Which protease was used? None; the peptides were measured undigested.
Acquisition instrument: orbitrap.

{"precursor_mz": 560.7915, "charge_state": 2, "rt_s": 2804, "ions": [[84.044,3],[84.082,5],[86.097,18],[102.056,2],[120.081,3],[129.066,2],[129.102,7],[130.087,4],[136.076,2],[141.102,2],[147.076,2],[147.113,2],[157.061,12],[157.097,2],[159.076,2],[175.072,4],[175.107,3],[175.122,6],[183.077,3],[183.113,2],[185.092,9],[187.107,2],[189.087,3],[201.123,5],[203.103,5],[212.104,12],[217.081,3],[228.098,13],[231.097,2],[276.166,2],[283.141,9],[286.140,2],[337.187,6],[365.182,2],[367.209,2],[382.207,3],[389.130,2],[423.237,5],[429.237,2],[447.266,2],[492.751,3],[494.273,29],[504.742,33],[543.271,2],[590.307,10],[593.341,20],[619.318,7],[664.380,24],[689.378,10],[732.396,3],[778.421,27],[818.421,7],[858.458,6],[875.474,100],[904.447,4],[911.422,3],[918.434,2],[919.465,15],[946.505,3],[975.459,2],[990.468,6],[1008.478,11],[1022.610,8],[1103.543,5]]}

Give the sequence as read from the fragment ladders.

The precursor ion at m/z 560.7915 carries charge 2+, so its neutral mass is 1119.568 Da.

From the C-terminus, the y series, with water plus one proton (19.018) as its origin:
y1 175.122: +156.104 = R
y2 276.166: +101.044 = T
y3 423.237: +147.071 = F
y4 494.273: +71.036 = A
y5 593.341: +99.068 = V
y6 664.380: +71.039 = A
y7 778.421: +114.041 = N
y8 875.474: +97.053 = P
y9 946.505: +71.031 = A
MH+ minus the last y ion: 174.07 = tentatively S + S

Together the steps give <gap 174.07>APNAVAFTR, with each open stretch written as its mass.

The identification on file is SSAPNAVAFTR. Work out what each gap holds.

174.07 Da is SS, whose residues add up to 174.064.
Calculated mass 1119.567 Da; observed 1119.568 Da.

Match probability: 99%
Assigned peaks: y_8+ (875.474), y_4+ (494.273), y_7+ (778.421), y_6+ (664.380), y_5+ (593.341), b_3-H2O+ (228.098), b_2-H2O+ (157.061), internal PN (212.104), internal APN (283.141), y_1+ (175.122), y_8-NH3+ (858.458), y_3+ (423.237), b_2+ (175.072), imm(F) (120.081), y_9+ (946.505), internal PNAV (382.207), y_8-H2O++ (429.237), y_2+ (276.166), a_2+ (147.076), internal SA (159.076)